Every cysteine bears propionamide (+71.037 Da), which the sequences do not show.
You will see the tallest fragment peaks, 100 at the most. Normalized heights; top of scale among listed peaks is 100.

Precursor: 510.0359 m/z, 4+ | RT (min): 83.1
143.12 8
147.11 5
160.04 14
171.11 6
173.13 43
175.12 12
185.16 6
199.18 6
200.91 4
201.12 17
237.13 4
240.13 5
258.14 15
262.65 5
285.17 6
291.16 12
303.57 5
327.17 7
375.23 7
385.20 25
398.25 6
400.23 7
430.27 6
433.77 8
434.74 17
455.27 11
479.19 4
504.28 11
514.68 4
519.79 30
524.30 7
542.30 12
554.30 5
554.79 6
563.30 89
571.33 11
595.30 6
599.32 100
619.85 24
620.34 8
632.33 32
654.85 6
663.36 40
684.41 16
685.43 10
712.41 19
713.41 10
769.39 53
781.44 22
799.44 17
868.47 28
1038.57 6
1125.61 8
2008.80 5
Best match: RAGLGSGLSLSGIVHQELSR (almost certain)
Modifications: none
Error: +0.9 ppm
Bonds covered: 15 of 19
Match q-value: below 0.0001
Protein match: Very long-chain specific acyl-CoA dehydrogenase, mitochondrial (ACADVL, P48818)
Species: Bos taurus
Precursor neutral mass: 2036.114 Da
Residues the ladder does not order: R1-G3, G12-I13, L18-S19
Fragment assignments:
m/z 175.12: y1
m/z 375.23: y3
m/z 504.28: y4
m/z 632.33: y5
m/z 769.39: y6
m/z 385.20: y6++
m/z 868.47: y7
m/z 434.74: y7++
m/z 1038.57: y9
m/z 519.79: y9++
m/z 1125.61: y10
m/z 563.30: y10++
m/z 619.85: y11++
m/z 663.36: y12++
m/z 285.17: b3
m/z 398.25: b4
m/z 455.27: b5
m/z 542.30: b6
m/z 599.32: b7
m/z 712.41: b8
m/z 799.44: b9
m/z 400.23: b9++
m/z 554.30: y10-H2O++
m/z 554.79: y10-NH3++
m/z 654.85: y12-NH3++
m/z 524.30: b6-H2O
m/z 262.65: b6-H2O++
m/z 291.16: b7-H2O++
m/z 781.44: b9-H2O
m/z 571.33: a7
m/z 684.41: a8
m/z 143.12: internal GL-CO
m/z 171.11: internal GL
m/z 173.13: internal LS-CO
m/z 201.12: internal LS
m/z 237.13: internal VH
m/z 240.13: internal LGS-H2O
m/z 258.14: internal LGS

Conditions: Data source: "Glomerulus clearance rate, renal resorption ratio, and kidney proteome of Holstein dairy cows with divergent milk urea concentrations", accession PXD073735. Sample species: Bos taurus. Experimental condition: strain: German Holstein; material: kidney cortex and medulla; medium: total mixed ration, 15% crude protein. Enzyme used for proteolysis: trypsin. For these measurements the instrument was Q Exactive HF.